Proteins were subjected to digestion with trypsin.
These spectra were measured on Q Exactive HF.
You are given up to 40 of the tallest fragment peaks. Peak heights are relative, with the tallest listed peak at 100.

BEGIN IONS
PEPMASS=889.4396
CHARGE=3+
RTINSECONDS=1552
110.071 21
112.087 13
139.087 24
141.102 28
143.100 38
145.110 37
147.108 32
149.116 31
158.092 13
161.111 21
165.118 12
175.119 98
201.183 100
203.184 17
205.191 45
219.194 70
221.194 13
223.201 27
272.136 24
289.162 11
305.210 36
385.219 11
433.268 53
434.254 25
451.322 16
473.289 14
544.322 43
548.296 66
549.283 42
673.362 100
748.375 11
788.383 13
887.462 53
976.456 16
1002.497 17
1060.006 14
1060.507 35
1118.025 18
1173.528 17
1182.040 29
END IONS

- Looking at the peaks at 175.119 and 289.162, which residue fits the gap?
  gap=114.043; residue=asparagine (N); residue mass=114.043

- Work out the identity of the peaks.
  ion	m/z
y1 +R	175.119
y2 +N	289.162
y4 +AL	473.289
y5 +A	544.322
y6 +E	673.362
y7 +D	788.383
y8 +V	887.462
y9 +D	1002.497
y19(2+)	1060.006
b1 +(itraq8)-Q	433.268
b2 +D	548.296
b4 +AE	748.375
b6 +NN	976.456
y1-NH3	158.092
y2-NH3	272.136
y3-NH3	385.219
immonium R-NH3	112.087
cleaved tag	305.210

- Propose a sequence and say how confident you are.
  (itraq8)-QDAENNLSGFRQDVDEAALNR (99%)